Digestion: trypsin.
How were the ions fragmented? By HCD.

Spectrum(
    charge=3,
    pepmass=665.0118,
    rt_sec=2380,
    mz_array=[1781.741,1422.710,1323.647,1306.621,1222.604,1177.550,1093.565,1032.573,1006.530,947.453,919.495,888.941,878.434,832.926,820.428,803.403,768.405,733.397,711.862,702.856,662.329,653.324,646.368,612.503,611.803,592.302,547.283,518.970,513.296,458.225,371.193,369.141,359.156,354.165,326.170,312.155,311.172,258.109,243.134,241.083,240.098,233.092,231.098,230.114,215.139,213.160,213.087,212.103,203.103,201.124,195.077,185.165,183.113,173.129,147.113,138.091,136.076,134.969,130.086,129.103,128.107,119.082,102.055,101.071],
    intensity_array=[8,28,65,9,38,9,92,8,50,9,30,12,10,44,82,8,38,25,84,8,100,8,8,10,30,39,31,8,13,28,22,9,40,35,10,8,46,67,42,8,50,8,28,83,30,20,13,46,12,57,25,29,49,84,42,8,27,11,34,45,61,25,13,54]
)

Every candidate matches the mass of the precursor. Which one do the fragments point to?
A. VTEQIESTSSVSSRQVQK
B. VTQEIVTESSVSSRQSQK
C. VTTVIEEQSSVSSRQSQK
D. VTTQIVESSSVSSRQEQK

Choose B, VTQEIVTESSVSSRQSQK. How many b and y ions match? 7 for A, 19 for B, 10 for C and 5 for D.

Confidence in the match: confident, 99%
Fragment annotation: y1 = 147.113 | y2++ = 138.091 | y5 = 646.368 | y6 = 733.397 | y7 = 820.428 | y8 = 919.495 | y9 = 1006.530 | y10 = 1093.565 | y10++ = 547.283 | y11 = 1222.604 | y11++ = 611.803 | y12 = 1323.647 | y12++ = 662.329 | y13 = 1422.710 | y13++ = 711.862 | y14++ = 768.405 | y15++ = 832.926 | b2 = 201.124 | b4 = 458.225 | y1-H2O = 129.103 | y1-NH3 = 130.086 | y7-NH3 = 803.403 | y12-NH3 = 1306.621 | y12-H2O++ = 653.324 | y13-H2O++ = 702.856 | b2-H2O = 183.113 | b3-H2O = 311.172 | b3-NH3 = 312.155 | a2 = 173.129 | IV-CO internal = 185.165 | TE-CO internal = 203.103 | TQ-H2O internal = 212.103 | TE-H2O internal = 213.087 | IV internal = 213.160 | EI-CO internal = 215.139 | TQ internal = 230.114 | TE internal = 231.098 | QE-H2O internal = 240.098 | EI internal = 243.134 | QE internal = 258.109 | TQE internal = 359.156 | QEI internal = 371.193 | immonium Q = 101.071 | immonium E = 102.055